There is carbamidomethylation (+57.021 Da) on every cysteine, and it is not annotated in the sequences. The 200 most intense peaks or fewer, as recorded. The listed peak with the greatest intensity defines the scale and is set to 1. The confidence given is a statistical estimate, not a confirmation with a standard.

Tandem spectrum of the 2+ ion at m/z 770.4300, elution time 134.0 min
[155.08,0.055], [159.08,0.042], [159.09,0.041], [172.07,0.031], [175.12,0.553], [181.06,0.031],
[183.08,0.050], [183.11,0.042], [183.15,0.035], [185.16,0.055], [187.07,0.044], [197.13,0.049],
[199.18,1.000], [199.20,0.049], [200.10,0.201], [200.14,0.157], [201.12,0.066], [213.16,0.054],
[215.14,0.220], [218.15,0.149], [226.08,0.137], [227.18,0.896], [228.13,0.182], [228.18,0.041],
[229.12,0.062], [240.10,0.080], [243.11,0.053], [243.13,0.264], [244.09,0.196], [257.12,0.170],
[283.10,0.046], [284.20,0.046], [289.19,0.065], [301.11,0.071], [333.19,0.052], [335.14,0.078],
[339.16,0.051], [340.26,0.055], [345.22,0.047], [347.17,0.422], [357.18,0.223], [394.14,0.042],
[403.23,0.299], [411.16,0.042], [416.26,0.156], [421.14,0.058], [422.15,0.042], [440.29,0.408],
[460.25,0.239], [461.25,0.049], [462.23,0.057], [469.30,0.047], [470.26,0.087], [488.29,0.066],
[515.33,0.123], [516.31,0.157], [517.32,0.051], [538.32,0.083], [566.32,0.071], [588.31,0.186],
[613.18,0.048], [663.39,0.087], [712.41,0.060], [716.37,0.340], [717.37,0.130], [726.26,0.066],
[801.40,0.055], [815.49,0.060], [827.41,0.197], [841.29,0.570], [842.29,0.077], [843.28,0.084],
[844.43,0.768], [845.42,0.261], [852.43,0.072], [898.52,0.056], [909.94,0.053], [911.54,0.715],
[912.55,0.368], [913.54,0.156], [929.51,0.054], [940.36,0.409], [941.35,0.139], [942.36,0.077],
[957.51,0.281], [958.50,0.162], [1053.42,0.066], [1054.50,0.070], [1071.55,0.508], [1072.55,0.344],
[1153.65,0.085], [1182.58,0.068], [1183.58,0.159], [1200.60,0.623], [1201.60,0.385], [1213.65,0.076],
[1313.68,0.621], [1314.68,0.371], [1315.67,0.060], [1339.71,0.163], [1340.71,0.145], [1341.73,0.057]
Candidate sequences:
- LIIENIQQQIGDR: 0.99
Formula: C66H114N20O22
Precursor error: +2.5 ppm
Intensity explained: 57%
Bonds covered: 10 of 12
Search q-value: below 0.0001
Protein: Chaperone SurA (surA, Q9I5U3)
Location: 66-78
Taxon: Pseudomonas aeruginosa
Measured neutral mass: 1538.845 Da
Assignments: 175.12 y1; 199.18 a2; 200.14 int(NI-CO); 215.14 int(IE-CO); 226.08 int(EN-H2O); 227.18 b2; 228.13 int(NI); 228.18 b2 13C; 243.13 int(IE); 244.09 int(EN); 257.12 int(QQ); 339.16 int(IEN-H2O); 340.26 b3; 347.17 y3; 357.18 int(IEN); 460.25 y4; 469.30 b4; 470.26 int(IIEN); 566.32 b5-NH3; 588.31 y5; 716.37 y6; 717.37 y6 13C; 827.41 y7-NH3; 844.43 y7; 957.51 y8; 958.50 y8 13C; 1071.55 y9; 1072.55 y9 13C; 1182.58 y10-H2O; 1200.60 y10; 1201.60 y10 13C; 1313.68 y11; 1314.68 y11 13C; 1315.67 y11 13C2

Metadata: The biological material was derived from Pseudomonas aeruginosa PAO1. Sample details: material: cells; medium: M9 minimal medium; time: 16 h (mid-log phase). Protein cleavage by trypsin. The instrument was Q Exactive.